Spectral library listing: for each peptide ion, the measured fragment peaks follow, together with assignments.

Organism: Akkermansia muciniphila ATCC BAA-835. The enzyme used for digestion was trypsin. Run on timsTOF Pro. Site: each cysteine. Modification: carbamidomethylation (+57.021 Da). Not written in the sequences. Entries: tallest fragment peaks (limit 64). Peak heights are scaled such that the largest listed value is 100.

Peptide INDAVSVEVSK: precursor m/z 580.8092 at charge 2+
228.134	7	b2
234.146	2	y2
286.139	2	int(DAV)
301.114	12	int(NDA)
314.135	10	?
316.152	3	?
326.136	6	b3-NH3
333.212	2	y3
333.220	2	?
343.160	19	b3
351.163	2	?
356.165	2	?
369.176	15	?
373.169	2	int(DAVS)
383.155	3	?
386.201	2	a4
397.169	17	b4-NH3
399.223	3	?
400.181	6	int(NDAV)
414.197	17	b4
415.213	2	?
427.218	2	?
442.229	2	?
454.223	2	?
462.255	6	y4
463.253	4	?
468.247	3	?
469.202	4	?
484.200	2	?
485.272	4	a5
486.256	2	?
487.213	3	?
496.241	6	b5-NH3
513.263	10	b5
514.286	2	?
524.264	5	y10 2+
525.913	2	?
558.719	2	?
561.320	12	y5
569.276	2	?
571.800	6	prec-H2O 2+
583.264	5	b6-NH3
600.302	3	b6
601.278	6	?
636.273	2	?
648.314	10	?
648.353	100	y6
700.349	2	?
715.318	3	?
729.420	3	y7-H2O
734.334	9	?
746.372	2	?
747.422	55	y7
818.459	27	y8
897.391	3	?
933.485	50	y9
935.473	3	?
972.479	3	?
1012.479	2	?
1029.505	5	y10-H2O
1047.531	24	y10
1058.505	2	?
1160.458	4	?
1160.613	54	prec
Posterior probability: 99%

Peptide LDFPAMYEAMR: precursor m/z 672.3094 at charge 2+
201.121	2	a2
229.119	17	b2
244.093	2	?
282.126	2	?
299.137	2	?
301.137	2	?
313.195	2	?
316.166	2	int(FPA)
326.174	1	?
330.184	3	?
343.132	1	?
352.173	2	?
376.186	8	b3
388.148	2	?
394.177	1	?
407.189	1	?
410.688	2	?
419.232	2	?
434.224	1	?
447.206	3	int(FPAM)
457.150	2	?
467.190	2	?
472.086	2	?
473.230	2	?
474.188	2	?
489.228	3	?
489.632	2	?
506.236	6	y4
527.731	2	?
532.434	2	?
541.283	2	?
544.272	5	b5
551.169	1	?
556.765	1	?
562.238	3	?
563.730	2	?
564.247	2	?
575.131	2	?
582.679	2	?
586.339	2	?
596.194	2	?
604.699	2	?
662.358	2	?
663.252	6	?
663.352	2	?
666.975	2	?
667.000	2	?
669.296	33	y5
692.647	1	?
730.403	2	?
781.463	3	?
800.339	19	y6
802.323	2	?
804.334	2	?
808.391	2	?
860.305	2	?
871.375	29	y7
871.466	4	?
906.947	2	?
968.428	100	y8
1114.624	2	?
1115.494	46	y9
1325.656	4	?
1343.606	9	prec
Posterior probability: 99%